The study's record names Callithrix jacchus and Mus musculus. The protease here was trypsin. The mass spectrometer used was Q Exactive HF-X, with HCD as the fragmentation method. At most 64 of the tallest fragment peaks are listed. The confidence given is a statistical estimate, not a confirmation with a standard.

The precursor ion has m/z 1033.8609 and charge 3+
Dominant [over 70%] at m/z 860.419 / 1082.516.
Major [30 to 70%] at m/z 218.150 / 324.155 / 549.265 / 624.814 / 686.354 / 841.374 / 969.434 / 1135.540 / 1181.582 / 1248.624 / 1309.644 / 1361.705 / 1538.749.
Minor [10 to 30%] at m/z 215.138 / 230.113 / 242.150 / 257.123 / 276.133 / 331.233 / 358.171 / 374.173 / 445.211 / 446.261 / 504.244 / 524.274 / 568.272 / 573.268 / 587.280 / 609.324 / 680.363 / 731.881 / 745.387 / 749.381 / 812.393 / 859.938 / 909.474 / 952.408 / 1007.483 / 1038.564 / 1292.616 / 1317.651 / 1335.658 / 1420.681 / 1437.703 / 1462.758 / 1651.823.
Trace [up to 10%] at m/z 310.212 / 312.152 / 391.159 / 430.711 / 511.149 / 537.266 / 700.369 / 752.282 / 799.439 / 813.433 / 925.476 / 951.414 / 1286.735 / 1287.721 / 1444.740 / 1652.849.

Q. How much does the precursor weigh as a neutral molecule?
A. Using (m/z − 1.00728) × 3, the mass is 3098.561 Da.

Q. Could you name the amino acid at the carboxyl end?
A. K = lysine.

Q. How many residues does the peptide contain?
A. Length: 28 residues.

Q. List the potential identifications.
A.
  TVPPEPGAPVDFQLLTQQVIQC[Carboxymethyl]AYDIAK: 0.99

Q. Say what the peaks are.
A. [(215.138, "int. LT"), (218.150, "y2"), (230.113, "int. TQ"), (242.150, "int. QL"), (257.123, "int. QQ"), (276.133, "int. FQ"), (324.155, "int. PPE"), (331.233, "y3"), (358.171, "int. TQQ"), (391.159, "int. DFQ"), (446.261, "y4"), (504.244, "int. DFQL"), (511.149, "int. C[Carboxymethyl]AYD"), (524.274, "b5"), (537.266, "int. PGAPVD"), (549.265, "int. PPEPGA"), (587.280, "int. PVDFQ"), (609.324, "y5"), (680.363, "y6"), (700.369, "int. PVDFQL"), (749.381, "b8"), (841.374, "y7"), (951.414, "y8-H2O"), (952.408, "y8-NH3"), (969.434, "y8"), (1082.516, "y9"), (1181.582, "y10"), (1292.616, "y11-NH3"), (1309.644, "y11"), (1317.651, "b13-H2O"), (1335.658, "b13"), (1420.681, "y12-NH3"), (1437.703, "y12"), (1538.749, "y13"), (1651.823, "y14")]

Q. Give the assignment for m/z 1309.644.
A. The ion observed at m/z 1309.644 is y11. It represents the last 11 residues (QVIQCAYDIAK), charge 1+.

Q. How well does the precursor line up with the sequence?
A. Calculated m/z: 1033.8618; error: -0.8 ppm.